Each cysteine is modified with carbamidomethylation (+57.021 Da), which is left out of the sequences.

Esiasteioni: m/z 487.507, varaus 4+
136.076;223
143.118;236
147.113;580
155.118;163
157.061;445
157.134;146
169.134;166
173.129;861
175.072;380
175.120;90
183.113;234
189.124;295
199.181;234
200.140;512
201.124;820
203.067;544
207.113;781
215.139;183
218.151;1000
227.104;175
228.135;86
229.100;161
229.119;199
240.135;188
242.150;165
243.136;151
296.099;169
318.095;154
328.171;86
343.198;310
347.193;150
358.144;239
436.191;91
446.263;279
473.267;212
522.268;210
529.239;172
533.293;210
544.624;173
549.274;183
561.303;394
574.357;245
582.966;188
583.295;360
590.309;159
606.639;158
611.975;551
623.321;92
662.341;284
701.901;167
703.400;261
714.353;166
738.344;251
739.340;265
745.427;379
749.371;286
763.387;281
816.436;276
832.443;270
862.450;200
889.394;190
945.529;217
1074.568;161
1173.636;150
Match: LSDDNTKVELEEKVEAK (almost certain, 99%)
Modified residues: none
Elemental formula: C82H139N21O33
Calculated mass: 1945.9844 Da
Matched intensity: 53%
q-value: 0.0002
Neutral mass: 1945.999 Da
Order taken from the database: D4-N5, T6-K7
Annotated peaks: y2+ (218.151), a2+ (173.129), b2+ (201.124), y1+ (147.113), y16+++ (611.975), internal-SD (203.067), y2-H2O+ (200.140), internal-SD-CO (175.072), y6-H2O++ (343.198), y4+ (446.263), y14++ (816.436), y7+ (832.443), y6+ (703.400), y5+ (574.357), b2-H2O+ (183.113), y8+ (945.529), y8++ (473.267), internal-VE (229.119), y15+++ (582.966), internal-EL-CO (215.139), b10-H2O++ (549.274), y14+++ (544.624), y12++ (701.901), y9+ (1074.568), internal-SDD (318.095), internal-EL (243.136), y3+ (347.193), y10+ (1173.636)

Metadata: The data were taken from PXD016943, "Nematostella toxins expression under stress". Sample species: Nematostella vectensis. Sample conditions: material: whole polyps (3 females pooled); strain: North Carolina population; treatment: control (20 °C, normal conditions). Digestion: trypsin. Measured on Q Exactive (HCD).